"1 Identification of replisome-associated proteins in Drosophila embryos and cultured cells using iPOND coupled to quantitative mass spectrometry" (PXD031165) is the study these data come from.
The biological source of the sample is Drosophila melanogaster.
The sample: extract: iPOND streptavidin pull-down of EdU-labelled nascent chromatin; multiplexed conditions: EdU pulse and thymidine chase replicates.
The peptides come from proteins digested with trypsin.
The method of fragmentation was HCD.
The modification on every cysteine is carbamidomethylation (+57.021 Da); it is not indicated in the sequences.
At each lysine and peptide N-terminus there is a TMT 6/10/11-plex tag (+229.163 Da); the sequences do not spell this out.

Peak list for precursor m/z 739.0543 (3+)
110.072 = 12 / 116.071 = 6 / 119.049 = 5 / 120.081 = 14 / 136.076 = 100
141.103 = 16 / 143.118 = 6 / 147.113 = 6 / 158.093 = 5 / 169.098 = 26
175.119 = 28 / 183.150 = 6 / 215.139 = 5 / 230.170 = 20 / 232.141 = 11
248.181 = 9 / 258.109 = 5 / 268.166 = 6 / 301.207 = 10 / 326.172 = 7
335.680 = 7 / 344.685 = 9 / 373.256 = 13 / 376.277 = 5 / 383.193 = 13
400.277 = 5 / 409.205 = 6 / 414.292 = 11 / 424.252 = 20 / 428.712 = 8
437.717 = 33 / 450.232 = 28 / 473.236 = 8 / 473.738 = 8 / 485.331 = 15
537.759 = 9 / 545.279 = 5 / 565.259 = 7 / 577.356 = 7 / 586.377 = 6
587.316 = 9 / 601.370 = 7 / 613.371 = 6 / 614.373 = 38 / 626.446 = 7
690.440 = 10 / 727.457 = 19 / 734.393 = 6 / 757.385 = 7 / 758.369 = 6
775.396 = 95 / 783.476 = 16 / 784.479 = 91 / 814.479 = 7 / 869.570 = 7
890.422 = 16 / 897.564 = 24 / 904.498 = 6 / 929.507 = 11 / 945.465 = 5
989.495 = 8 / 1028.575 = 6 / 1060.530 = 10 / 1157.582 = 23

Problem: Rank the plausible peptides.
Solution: GHYTEGAELVDNVLDVVR
Confidence in the match: almost certain, 99%
Other candidates: none

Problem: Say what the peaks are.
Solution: 110.072 Imm-H, 136.076 Imm-Y, 158.093 y1-NH3, 175.119 y1, 230.170 whole tag, 258.109 internal EGA, 335.680 b4-H2O^2, 344.685 b4^2, 373.256 y3, 409.205 b5^2, 424.252 b2, 428.712 b6-H2O^2, 437.717 b6^2, 473.236 b7^2, 473.738 b7^2 iso1, 537.759 b8^2, 587.316 b3, 601.370 y5, 758.369 b12^2, 814.479 y7, 929.507 y8, 945.465 b7, 1028.575 y9